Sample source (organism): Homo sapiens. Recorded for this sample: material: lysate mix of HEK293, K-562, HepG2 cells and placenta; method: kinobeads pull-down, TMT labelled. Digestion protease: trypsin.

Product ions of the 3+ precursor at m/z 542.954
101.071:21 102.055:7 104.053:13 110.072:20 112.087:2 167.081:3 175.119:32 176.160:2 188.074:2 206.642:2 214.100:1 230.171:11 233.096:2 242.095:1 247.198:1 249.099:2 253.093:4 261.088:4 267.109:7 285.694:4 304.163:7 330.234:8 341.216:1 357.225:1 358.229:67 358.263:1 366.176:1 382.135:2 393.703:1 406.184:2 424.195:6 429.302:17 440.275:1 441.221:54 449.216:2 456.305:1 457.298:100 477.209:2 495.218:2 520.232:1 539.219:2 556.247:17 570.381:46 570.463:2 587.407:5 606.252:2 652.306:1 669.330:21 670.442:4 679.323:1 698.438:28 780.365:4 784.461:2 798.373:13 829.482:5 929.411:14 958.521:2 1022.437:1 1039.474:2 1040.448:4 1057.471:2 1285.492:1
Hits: {"(+229.16)-QVIQMELDHER": "99%"}
Molecular formula: C66[13C]4H116N19[15N]O22S
Calculated monoisotopic mass: 1625.8398 Da
Intensity explained: 93%
Bonds covered: 10 of 10
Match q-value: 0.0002
Neutral mass: 1625.840 Da
Stretches of unproven order: none
Ion assignments:
101.071: Imm-Q
102.055: Imm-E
104.053: Imm-M
110.072: Imm-H
112.087: Imm-R-NH3
175.119: y1
230.171: intact tag
233.096: internal ME-CO
249.099: internal HE-H2O
253.093: internal DH
261.088: internal ME
267.109: internal HE
304.163: y2
330.234: a1
341.216: internal VIQ
358.229: b1
366.176: internal LDH
382.135: internal DHE
424.195: y3-NH3
429.302: a2
440.275: b2-NH3
441.221: y3
457.298: b2
495.218: internal ELDH
520.232: y8-H2O 2+
539.219: y4-NH3
556.247: y4
570.381: b3
652.306: y5-NH3
669.330: y5
670.442: a4
698.438: b4
780.365: y6-H2O
798.373: y6
829.482: b5
929.411: y7
958.521: b6
1040.448: y8-NH3
1057.471: y8